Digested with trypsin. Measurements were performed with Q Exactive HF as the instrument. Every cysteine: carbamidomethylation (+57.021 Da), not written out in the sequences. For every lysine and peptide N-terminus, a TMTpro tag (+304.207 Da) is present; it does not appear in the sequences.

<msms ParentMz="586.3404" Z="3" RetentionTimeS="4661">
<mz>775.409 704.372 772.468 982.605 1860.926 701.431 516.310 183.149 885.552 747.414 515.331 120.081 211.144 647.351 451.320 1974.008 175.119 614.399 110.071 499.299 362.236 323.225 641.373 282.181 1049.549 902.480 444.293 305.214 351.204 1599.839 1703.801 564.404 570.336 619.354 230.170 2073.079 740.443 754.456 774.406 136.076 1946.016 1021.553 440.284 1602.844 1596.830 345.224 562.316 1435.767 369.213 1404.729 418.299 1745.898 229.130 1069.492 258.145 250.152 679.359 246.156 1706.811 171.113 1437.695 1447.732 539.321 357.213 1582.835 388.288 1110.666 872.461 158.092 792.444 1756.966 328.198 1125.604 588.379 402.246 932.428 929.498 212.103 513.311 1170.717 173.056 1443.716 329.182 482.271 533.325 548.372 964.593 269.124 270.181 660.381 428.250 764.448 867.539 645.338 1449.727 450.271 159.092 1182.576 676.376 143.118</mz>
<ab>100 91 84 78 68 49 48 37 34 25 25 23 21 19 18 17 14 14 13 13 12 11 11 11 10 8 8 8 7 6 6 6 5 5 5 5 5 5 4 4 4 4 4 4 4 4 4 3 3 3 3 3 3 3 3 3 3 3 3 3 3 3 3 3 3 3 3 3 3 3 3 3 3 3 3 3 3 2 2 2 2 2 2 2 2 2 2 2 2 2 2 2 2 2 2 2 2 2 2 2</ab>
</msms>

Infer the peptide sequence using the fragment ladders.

Precursor (3+) at m/z 586.3404: neutral mass 1755.999 Da.

Start at 19.018 (water plus a proton) and follow the y series from the C-terminus:
y1 175.119: +156.101 = R
y2 246.156: +71.037 = A
y3 345.224: +99.068 = V
y4 444.293: +99.069 = V
y5 515.331: +71.038 = A
y6 614.399: +99.068 = V
y7 701.431: +87.032 = S
y8 772.468: +71.037 = A
y9 885.552: +113.084 = L/I
y10 982.605: +97.053 = P
y? 1110.666: +128.061 = a gap that could be Q, or A + G
Delta (MH+ - last y): 646.34 = a gap of unknown composition

b series read N-terminus first; origin at a proton (1.007):
b1 362.236: +361.229 = G with the terminal +304.21
b3 516.310: +154.074 = a gap that could be G + P
b4 647.351: +131.041 = M
b5 704.372: +57.021 = G
b6 775.409: +71.037 = A
b7 872.461: +97.052 = P

Reading, N- to C-terminus: G[154.074]MGAPLASVAVVAR (unresolved stretches are given as masses). Each L may be isoleucine.

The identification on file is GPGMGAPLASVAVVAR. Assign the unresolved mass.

Gap 154.074 -> PG (154.074)
The peptide's calculated mass is 1755.999 Da.

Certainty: very strong
Peak annotations:
143.118	internal VA-CO
158.092	y1-NH3
171.113	internal VA
175.119	y1
183.149	internal PL-CO
211.144	internal PL
229.130	y2-NH3
246.156	y2
258.145	internal ASV
270.181	internal VAV
282.181	internal APL
305.214	cleaved tag
328.198	y3-NH3
329.182	internal ASVA
345.224	y3
357.213	internal SVAV
362.236	b1
369.213	internal PLAS
444.293	y4
515.331	y5
516.310	b3
539.321	internal PLASVA
614.399	y6
619.354	a4
647.351	b4
676.376	a5
701.431	y7
704.372	b5
747.414	a6
754.456	y8-H2O
772.468	y8
775.409	b6
867.539	y9-H2O
872.461	b7
885.552	y9
964.593	y10-H2O
982.605	y10
1110.666	y12
1125.604	b10-H2O